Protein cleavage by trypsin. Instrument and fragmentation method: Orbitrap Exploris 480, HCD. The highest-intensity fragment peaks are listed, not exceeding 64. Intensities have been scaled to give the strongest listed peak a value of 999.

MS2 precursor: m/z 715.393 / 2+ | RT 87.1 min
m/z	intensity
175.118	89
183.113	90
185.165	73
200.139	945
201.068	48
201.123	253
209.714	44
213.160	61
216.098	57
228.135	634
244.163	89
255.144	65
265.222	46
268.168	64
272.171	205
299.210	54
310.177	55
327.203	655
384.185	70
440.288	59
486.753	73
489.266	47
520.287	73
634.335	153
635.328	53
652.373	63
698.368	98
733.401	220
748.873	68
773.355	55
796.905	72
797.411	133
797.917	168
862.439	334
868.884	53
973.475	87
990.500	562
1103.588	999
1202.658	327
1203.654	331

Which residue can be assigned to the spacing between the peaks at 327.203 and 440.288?
With a residue mass of 113.084, leucine or isoleucine (L/I) matches the gap of 113.085.

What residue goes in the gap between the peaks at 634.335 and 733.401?
The separation is 99.066, consistent with valine (V) at residue mass 99.068.

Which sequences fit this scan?
NLVLQEVNTFPR
Match confidence: 99%
Could also be: none in contention

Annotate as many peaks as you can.
y(1) at 175.118, internal-LV-CO at 185.165, a(2) at 200.139, internal-LV at 213.160, internal-NT at 216.098, b(2) at 228.135, y(2)-NH3 at 255.144, y(2) at 272.171, a(3) at 299.210, b(3)-NH3 at 310.177, b(3) at 327.203, b(4) at 440.288, y(8)-H2O(2+) at 486.753, y(4) at 520.287, y(5) at 634.335, y(6) at 733.401, y(7) at 862.439, y(8)-NH3 at 973.475, y(8) at 990.500, y(9) at 1103.588, y(10) at 1202.658, y(10) 13C at 1203.654

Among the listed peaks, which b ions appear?
b2, b3 and b4.

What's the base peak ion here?
m/z 1103.588 corresponds to y(9), i.e. the last 9 residues (LQEVNTFPR), charge 1+.